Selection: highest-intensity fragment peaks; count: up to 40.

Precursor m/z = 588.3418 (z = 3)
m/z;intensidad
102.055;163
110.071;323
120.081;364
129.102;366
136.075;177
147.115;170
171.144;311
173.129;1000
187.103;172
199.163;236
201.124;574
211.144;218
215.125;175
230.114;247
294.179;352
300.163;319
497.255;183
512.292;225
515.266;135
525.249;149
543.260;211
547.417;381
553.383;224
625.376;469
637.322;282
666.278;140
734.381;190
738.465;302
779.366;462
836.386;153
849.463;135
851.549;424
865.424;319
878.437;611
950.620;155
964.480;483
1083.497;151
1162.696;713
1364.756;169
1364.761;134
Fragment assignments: imm(H) at 110.071 | a2 at 173.129 | b2 at 201.124 | y4 at 512.292 | y5 at 625.376 | y6 at 738.465 | y7 at 851.549 | y8 at 950.620 | y10 at 1162.696 | y12 at 1364.756
Assignment: TVVVDSPDVLILHLSR
ID confidence: 99%
Modified residues: none
Chemical formula: C79H135N21O24
Calculated monoisotopic mass: 1761.9989 Da
Matched intensity: 36%
Order not shown by the fragments: T1-V2, D5-S6, P7-D8, H13-R16

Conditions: The proteins were cleaved with trypsin.